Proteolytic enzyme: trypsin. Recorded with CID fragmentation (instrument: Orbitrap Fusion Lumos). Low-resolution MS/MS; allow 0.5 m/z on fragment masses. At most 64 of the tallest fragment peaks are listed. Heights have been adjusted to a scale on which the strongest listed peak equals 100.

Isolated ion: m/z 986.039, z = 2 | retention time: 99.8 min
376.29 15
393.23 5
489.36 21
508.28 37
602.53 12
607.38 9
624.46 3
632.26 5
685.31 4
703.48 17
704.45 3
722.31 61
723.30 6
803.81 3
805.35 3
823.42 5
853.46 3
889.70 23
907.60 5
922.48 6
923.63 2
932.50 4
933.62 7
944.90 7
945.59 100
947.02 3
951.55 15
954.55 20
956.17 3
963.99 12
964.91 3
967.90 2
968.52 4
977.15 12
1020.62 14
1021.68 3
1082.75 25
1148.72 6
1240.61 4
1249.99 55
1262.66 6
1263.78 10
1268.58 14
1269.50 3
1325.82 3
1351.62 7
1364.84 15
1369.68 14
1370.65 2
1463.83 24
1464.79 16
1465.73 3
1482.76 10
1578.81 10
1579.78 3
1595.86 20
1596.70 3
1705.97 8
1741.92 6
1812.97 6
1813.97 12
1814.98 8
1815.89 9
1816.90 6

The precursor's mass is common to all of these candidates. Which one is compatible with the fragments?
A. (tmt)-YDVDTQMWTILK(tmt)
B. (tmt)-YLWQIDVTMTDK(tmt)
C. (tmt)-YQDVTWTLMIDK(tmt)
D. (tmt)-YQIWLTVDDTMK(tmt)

Which one? A, (tmt)-YDVDTQMWTILK(tmt). Matching b and y ions: 22 for A, 8 for B, 4 for C and 7 for D.

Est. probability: 99%
Annotated peaks:
* 376.29 = y1
* 393.23 = b1
* 489.36 = y2
* 508.28 = b2
* 602.53 = y3
* 607.38 = b3
* 703.48 = y4
* 722.31 = b4
* 723.30 = b4 M+1
* 805.35 = b5-H2O
* 823.42 = b5
* 889.70 = y5
* 933.62 = b6-H2O
* 951.55 = b6
* 977.15 = parent-H2O²⁺
* 1020.62 = y6
* 1021.68 = y6 M+1
* 1148.72 = y7
* 1240.61 = a8
* 1249.99 = y8
* 1268.58 = b8
* 1269.50 = b8 M+1
* 1351.62 = b9-H2O
* 1364.84 = y9
* 1369.68 = b9
* 1370.65 = b9 M+1
* 1463.83 = y10
* 1464.79 = y10 M+1
* 1482.76 = b10
* 1578.81 = y11 or b11-NH3
* 1595.86 = b11
* 1596.70 = b11 M+1